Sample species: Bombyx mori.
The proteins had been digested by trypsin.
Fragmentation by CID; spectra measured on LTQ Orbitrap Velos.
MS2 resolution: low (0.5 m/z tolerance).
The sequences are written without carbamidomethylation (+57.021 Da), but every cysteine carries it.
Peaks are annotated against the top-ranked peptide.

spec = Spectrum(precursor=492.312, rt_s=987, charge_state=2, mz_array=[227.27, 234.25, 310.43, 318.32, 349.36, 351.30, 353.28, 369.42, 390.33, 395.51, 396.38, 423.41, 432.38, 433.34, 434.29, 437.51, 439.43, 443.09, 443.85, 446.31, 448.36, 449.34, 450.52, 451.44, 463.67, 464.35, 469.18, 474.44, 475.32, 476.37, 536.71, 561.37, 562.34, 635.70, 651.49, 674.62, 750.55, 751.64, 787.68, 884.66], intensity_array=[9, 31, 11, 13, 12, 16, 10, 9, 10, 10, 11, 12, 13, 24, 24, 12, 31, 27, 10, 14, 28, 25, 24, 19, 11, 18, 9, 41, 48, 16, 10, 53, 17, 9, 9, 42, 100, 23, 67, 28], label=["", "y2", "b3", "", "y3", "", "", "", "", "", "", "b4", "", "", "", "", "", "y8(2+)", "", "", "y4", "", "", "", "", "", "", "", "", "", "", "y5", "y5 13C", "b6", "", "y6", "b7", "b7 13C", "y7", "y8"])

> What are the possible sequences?
VPLLLVDSK 0.99

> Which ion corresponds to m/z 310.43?
m/z 310.43, ion b3, the first 3 residues (VPL), charge 1+.

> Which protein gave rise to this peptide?
Coatomer subunit alpha (100379186, A0A8R2M7A2), residues 1046 to 1054 (other genes whose proteins hold it: 1).

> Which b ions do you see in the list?
b3, b4, b6 and b7.

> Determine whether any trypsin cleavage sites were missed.
None present.